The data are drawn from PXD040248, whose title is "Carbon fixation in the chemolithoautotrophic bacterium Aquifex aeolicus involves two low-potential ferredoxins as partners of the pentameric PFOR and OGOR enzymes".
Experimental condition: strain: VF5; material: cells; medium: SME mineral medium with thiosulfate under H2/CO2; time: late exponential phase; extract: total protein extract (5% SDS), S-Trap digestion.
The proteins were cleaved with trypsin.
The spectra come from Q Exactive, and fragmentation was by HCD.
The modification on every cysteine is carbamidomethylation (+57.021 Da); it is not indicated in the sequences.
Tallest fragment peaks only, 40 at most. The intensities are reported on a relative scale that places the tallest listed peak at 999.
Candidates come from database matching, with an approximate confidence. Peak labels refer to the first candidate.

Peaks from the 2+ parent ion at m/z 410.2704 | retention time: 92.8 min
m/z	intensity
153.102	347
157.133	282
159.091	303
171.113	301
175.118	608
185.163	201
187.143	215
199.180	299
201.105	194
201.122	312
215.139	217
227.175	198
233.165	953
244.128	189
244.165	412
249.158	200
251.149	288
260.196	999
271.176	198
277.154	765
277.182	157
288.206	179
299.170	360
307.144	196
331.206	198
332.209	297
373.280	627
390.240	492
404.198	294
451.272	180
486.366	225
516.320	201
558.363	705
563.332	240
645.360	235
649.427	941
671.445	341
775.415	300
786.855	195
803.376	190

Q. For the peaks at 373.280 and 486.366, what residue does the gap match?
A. The step is 113.086; leucine or isoleucine (L/I) has residue mass 113.084 and matches it.

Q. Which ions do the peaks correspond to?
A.
260.196 y2+ +LK
373.280 y3+ +I
486.366 y4+ +L
649.427 y5+ +Y
171.113 b2+ +AV
153.102 b2-H2O+
390.240 internal-YLI

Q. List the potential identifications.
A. AVYLILK [probable]

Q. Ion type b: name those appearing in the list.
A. b2.